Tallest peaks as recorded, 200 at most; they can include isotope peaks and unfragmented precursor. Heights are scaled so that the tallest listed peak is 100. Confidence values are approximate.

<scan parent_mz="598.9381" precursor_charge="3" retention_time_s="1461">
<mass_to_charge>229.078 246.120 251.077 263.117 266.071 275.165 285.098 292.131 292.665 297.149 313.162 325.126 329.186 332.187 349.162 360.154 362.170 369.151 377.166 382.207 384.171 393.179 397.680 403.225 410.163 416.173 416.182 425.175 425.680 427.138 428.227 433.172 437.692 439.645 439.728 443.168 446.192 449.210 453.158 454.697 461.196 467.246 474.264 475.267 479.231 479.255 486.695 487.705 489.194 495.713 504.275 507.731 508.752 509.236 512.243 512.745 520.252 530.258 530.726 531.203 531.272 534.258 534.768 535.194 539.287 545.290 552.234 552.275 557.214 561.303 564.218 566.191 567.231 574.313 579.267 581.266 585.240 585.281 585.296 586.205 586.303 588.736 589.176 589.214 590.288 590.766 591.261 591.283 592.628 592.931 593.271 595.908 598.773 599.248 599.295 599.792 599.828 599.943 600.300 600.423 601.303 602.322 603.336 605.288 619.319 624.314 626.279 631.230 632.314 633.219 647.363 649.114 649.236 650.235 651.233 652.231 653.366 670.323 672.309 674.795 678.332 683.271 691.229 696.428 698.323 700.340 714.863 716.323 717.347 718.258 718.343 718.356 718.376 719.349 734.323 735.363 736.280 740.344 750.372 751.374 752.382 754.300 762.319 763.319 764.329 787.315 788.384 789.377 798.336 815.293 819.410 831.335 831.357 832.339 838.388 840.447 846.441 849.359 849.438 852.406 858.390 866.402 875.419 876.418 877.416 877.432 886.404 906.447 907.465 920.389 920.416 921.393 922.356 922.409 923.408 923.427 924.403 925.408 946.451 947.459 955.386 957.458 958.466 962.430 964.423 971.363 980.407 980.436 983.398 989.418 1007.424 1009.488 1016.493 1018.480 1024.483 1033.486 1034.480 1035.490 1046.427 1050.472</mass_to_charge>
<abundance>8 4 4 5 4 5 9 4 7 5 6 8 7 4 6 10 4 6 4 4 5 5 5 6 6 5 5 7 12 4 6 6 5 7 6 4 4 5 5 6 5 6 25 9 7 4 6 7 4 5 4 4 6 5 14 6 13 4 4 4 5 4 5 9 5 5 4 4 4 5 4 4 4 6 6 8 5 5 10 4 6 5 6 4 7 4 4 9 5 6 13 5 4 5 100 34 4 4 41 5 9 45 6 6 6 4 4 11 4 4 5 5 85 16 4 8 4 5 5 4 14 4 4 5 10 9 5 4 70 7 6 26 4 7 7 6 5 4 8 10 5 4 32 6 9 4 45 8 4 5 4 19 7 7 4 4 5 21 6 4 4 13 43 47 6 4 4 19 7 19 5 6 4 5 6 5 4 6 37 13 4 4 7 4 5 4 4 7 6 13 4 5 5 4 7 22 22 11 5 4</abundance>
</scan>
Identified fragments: 403.225 y3 +LDR, 474.264 y4 +A, 602.322 y5 +Q, 717.347 y6 +D, 788.384 y7 +A, 875.419 y8 +S, 946.451 y9 +A, 1033.486 y10 +S, 285.098 b2 +M[Oxidation]H, 535.194 b4 +YS, 649.236 b5 +N, 325.126 b5^2, 762.319 b6 +I, 849.359 b7 +S, 425.175 b7^2, 920.389 b8 +A, 1007.424 b9 +S, 585.296 y5-NH3, 858.390 y8-NH3, 585.240 b5-CH4SO, 631.230 b5-H2O, 698.323 b6-CH4SO, 831.335 b7-H2O, 416.173 b7-H2O^2, 989.418 b9-H2O, 530.726 b10-H2O^2, 588.736 b11-NH3^2, 734.323 a6, 592.931 precursor-H2O^3, 475.267 y4 isotope, 586.303 y5-NH3 isotope, 593.271 precursor-H2O^3 isotope, 650.235 b5 isotope, 651.233 b5 2nd isotope, 718.356 y6 isotope, 763.319 b6 isotope, 832.339 b7-H2O isotope, 876.418 y8 isotope, 877.416 y8 2nd isotope, 921.393 b8 isotope, 947.459 y9 isotope
Likeliest peptide: M[Oxidation]HYSNISASADQALDR
Estimated confidence: high, 95%
Close rivals: none
Modified residues: oxidation on M1 | Elemental formula: C73H115N23O28S | Monoisotopic mass: 1793.8003 Da | Share of listed intensity explained: 41% | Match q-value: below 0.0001 | Protein's organism: Homo sapiens | Observed mass: 1793.792 Da | Specificity: one end was not made by the enzyme

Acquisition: Derived from Homo sapiens. Experimental condition: material: esophagogastric junction tissue. Digested with trypsin. Instrument: autoflex.